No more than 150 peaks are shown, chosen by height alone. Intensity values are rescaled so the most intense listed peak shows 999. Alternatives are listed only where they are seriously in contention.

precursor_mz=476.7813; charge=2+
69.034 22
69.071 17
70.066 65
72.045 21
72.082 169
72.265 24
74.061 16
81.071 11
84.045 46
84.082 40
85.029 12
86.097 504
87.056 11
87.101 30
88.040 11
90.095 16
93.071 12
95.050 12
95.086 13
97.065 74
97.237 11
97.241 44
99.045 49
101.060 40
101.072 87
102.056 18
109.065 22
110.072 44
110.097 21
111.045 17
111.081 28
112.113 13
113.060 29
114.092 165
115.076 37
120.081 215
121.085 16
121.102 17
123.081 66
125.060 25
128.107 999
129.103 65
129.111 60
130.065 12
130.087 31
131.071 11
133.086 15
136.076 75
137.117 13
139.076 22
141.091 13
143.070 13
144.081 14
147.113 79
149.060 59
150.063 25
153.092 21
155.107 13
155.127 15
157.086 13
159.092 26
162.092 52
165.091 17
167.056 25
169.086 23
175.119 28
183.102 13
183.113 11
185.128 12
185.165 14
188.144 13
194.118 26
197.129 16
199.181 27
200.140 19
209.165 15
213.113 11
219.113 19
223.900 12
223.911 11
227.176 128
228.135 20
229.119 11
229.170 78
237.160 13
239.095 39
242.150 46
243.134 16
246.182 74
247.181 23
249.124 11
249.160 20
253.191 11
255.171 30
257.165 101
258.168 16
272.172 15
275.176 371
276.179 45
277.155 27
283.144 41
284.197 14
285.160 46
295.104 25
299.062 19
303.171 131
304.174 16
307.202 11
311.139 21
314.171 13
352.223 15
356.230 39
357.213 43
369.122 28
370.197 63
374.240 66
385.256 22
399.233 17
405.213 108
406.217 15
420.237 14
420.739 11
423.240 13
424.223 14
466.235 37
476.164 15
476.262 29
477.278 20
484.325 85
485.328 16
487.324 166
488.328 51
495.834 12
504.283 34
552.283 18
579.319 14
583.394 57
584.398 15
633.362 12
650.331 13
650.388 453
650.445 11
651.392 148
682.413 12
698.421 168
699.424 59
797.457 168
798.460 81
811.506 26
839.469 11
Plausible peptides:
#1 [Acetyl]-LFYLQVK, probability 80%
Observed mass: 951.548 Da
Ion assignments:
m/z 147.113: y1 +K
m/z 246.182: y2 +V
m/z 374.240: y3 +Q
m/z 487.324: y4 +L
m/z 650.388: y5 +Y
m/z 797.457: y6 +F
m/z 399.233: y6++
m/z 303.171: b2 +[Acetyl]-LF
m/z 466.235: b3 +Y
m/z 579.319: b4 +L
m/z 129.103: y1-H2O
m/z 130.087: y1-NH3
m/z 356.230: y3-H2O
m/z 357.213: y3-NH3
m/z 633.362: y5-NH3
m/z 285.160: b2-H2O
m/z 128.107: a1
m/z 275.176: a2
m/z 200.140: int. QV-CO
m/z 228.135: int. QV
m/z 242.150: int. LQ
m/z 249.160: int. YL-CO
m/z 277.155: int. YL
m/z 283.144: int. FY-CO
m/z 311.139: int. FY
m/z 405.213: int. YLQ
m/z 424.223: int. FYL
m/z 504.283: int. YLQV
m/z 552.283: int. FYLQ
m/z 72.082: imm. V
m/z 84.045: imm. Q-NH3
m/z 84.082: imm. K-NH3
m/z 86.097: imm. L/I
m/z 101.072: imm. Q
m/z 120.081: imm. F
m/z 136.076: imm. Y
m/z 87.101: imm. L/I isotope
m/z 121.085: imm. F isotope
m/z 129.111: a1 isotope
m/z 276.179: a2 isotope
m/z 304.174: b2 isotope
m/z 406.217: int. YLQ isotope
m/z 488.328: y4 isotope
m/z 651.392: y5 isotope
m/z 798.460: y6 isotope

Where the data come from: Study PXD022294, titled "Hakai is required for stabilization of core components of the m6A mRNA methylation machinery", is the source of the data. Sample origin: Drosophila melanogaster. Digestion of the proteins employed trypsin. Acquisition details: instrument Q Exactive Plus, fragmentation HCD.